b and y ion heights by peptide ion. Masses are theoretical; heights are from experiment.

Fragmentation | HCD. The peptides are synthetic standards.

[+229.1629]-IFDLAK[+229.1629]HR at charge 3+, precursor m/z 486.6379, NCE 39
427.282	1000 "y5^2"
175.119	810 "y1"
605.350	650 "b3"
573.868	360 "b6^2"
642.397	240 "b7^2"
343.254	190 "b1"
558.330	190 "y7^2"
490.323	90 "b2"
718.434	70 "b4"
312.178	50 "y2"
370.740	40 "y4^2"
484.796	40 "y6^2"
789.471	40 "b5"
740.473	30 "y4"
335.222	20 "y3^2"
669.436	20 "y3"
853.557	20 "y5"
1115.652	20 "y7"
968.584	10 "y6"

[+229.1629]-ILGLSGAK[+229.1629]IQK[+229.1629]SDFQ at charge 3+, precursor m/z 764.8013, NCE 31
343.254	1000 "b1"
975.575	722 "y14^2"
456.338	444 "b2"
599.900	444 "b8^2"
919.033	444 "y13^2"
656.442	389 "b9^2"
720.471	222 "b10^2"
833.980	222 "y11^2"
513.360	167 "b3"
626.444	167 "b4"
790.464	167 "y10^2"
147.076	111 "y1"
713.476	111 "b5"
726.435	111 "y8^2"
853.462	111 "y5"
981.520	111 "y6"
1094.604	111 "y7"
890.522	56 "y12^2"
1000.130	56 "b13^2"

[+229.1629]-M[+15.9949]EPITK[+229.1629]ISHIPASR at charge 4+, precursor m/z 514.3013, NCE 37
430.241	1000 "y4"
687.907	290 "b8^2"
587.849	200 "b6^2"
506.248	190 "b2"
543.325	120 "y5"
175.119	110 "y1"
644.391	100 "b7^2"
215.624	90 "y4^2"
669.906	70 "y10^2"
680.384	70 "y6"
333.188	60 "y3"
756.436	60 "b9^2"
767.416	50 "y7"
603.301	40 "b3"
377.206	30 "b1"
504.627	30 "b9^3"
619.383	30 "y9^2"
262.151	20 "y2"
340.696	20 "y6^2"
716.385	20 "b4"
516.986	10 "y12^3"
726.448	10 "y11^2"
774.975	10 "y12^2"

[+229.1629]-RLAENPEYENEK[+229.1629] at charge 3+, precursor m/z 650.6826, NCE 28
520.290	1000 "b7^2"
619.361	490 "y3"
666.343	410 "b9^2"
601.822	400 "b8^2"
376.276	350 "y1"
748.404	340 "y4"
911.467	290 "y5"
407.243	260 "b5^2"
505.318	200 "y2"
350.221	180 "b4^2"
569.285	180 "y7^2"
813.478	160 "b5"
455.769	120 "b6^2"
723.365	110 "b10^2"
787.886	100 "b11^2"
1039.573	90 "b7"
699.435	60 "b4"
1137.562	40 "y7"
386.271	30 "b1"
626.306	30 "y8^2"
193.639	20 "b1^2"
310.184	20 "y3^2"
1251.605	20 "y8"
285.700	10 "b3^2"
570.393	10 "b3"
1202.637	10 "b8"

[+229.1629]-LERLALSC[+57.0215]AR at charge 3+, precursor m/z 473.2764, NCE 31
175.119	1000 "y1"
314.703	890 "b3^2"
493.219	760 "y4"
586.837	650 "b8^2"
622.355	490 "b9^2"
606.303	480 "y5"
677.340	380 "y6"
790.424	310 "y7"
506.821	300 "b7^2"
343.254	180 "b1"
463.305	170 "b6^2"
406.763	160 "b5^2"
406.187	150 "y3"
246.156	140 "y2"
538.287	90 "y9^2"
303.655	80 "y5^2"
371.245	80 "b4^2"
247.113	50 "y4^2"
339.174	10 "y6^2"
395.716	10 "y7^2"

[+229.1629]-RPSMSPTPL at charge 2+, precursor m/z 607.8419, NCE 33
229.155	1000 "y2"
493.768	380 "b7^2"
986.529	320 "b7"
788.429	80 "b5"
394.718	70 "b5^2"
386.271	60 "b1"
542.295	60 "b8^2"
443.244	40 "b6^2"
427.255	20 "y4"
701.397	20 "b4"
829.412	20 "y8"
330.202	10 "y3"
514.287	10 "y5"

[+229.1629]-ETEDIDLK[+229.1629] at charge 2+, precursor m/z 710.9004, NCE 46
704.330	1000 "b4"
489.360	550 "y2"
359.213	540 "b1"
376.276	410 "y1"
932.441	350 "b6"
460.260	210 "b2"
589.303	200 "b3"
604.387	110 "y3"
717.471	90 "y4"
817.414	70 "b5"
832.498	30 "y5"
1045.525	20 "b7"
1062.588	20 "y7"
961.540	10 "y6"

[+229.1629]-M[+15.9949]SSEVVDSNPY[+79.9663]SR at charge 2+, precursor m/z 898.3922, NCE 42
803.308	1000 "y6"
602.233	500 "y4"
175.119	460 "y1"
262.151	150 "y2"
918.335	130 "y7"
1332.547	120 "y11"
716.276	110 "y5"
1116.472	110 "y9"
377.206	90 "b1"
1017.404	90 "y8"
680.312	80 "b4"
779.381	70 "b5"
1419.579	70 "y12"
993.476	50 "b7"
464.238	30 "b2"
505.181	30 "y3"
1245.515	30 "y10"
1194.551	20 "b9"
551.270	10 "b3"

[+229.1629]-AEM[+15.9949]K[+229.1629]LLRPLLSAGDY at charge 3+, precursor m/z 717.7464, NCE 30
182.081	1000 "y1"
297.108	520 "y2"
985.579	240 "b14^2"
430.250	200 "b2"
301.207	160 "b1"
658.910	160 "b7^2"
864.036	160 "b11^2"
928.066	160 "b13^2"
354.130	120 "y3"
425.167	120 "y4"
820.520	120 "b10^2"
899.555	120 "b12^2"
467.775	80 "b4^2"
512.199	80 "y5"
524.317	80 "b5^2"
580.859	80 "b6^2"
787.977	80 "y12^2"
835.420	80 "y8"
763.978	40 "b9^2"
861.495	40 "y13^2"
991.521	40 "y9"

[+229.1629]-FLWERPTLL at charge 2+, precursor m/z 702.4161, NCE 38
377.239	1000 "b1"
490.323	820 "b2"
481.276	790 "b5^2"
676.402	630 "b3"
805.445	520 "b4"
1027.594	520 "y8"
914.509	470 "y7"
599.388	380 "y5"
443.286	280 "y4"
636.869	240 "b8^2"
245.186	210 "y2"
580.327	200 "b7^2"
728.430	160 "y6"
961.546	60 "b5"
132.102	40 "y1"
346.234	40 "y3"
529.803	40 "b6^2"
1159.646	20 "b7"

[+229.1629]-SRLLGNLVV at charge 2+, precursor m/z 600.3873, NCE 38
492.314	1000 "b7^2"
435.772	790 "b6^2"
541.848	540 "b8^2"
870.536	170 "b6"
217.155	150 "y2"
983.620	130 "b7"
118.086	40 "y1"
350.239	30 "b4^2"
378.750	30 "b5^2"
473.303	30 "b2"
317.202	10 "b1"
586.387	10 "b3"
756.493	10 "b5"
1082.688	10 "b8"

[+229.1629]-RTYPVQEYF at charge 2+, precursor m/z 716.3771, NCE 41
487.785	1000 "b6^2"
374.221	890 "b4^2"
846.503	770 "b5"
552.306	460 "b7^2"
423.755	410 "b5^2"
974.562	390 "b6"
166.086	350 "y1"
650.382	330 "b3"
386.271	280 "b1"
1103.605	270 "b7"
329.150	250 "y2"
747.435	190 "b4"
487.319	150 "b2"

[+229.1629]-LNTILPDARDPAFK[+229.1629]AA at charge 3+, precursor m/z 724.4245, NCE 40
588.340	1000 "y9^2"
558.345	440 "b3"
671.429	420 "b4"
833.508	350 "y6"
784.513	280 "b5"
343.254	250 "b1"
457.297	200 "b2"
996.593	170 "b7"
518.350	140 "y3"
665.418	130 "y4"
669.883	130 "b10^2"
552.822	100 "y8^2"
736.456	50 "y5"
948.535	50 "y7"
417.258	40 "y6^2"
612.369	40 "b9^2"
915.010	40 "y15^2"
694.380	30 "y11^2"
1175.673	30 "y9"
1387.753	30 "y11"
750.922	20 "y12^2"
857.988	20 "y14^2"
718.409	10 "b11^2"
807.464	10 "y13^2"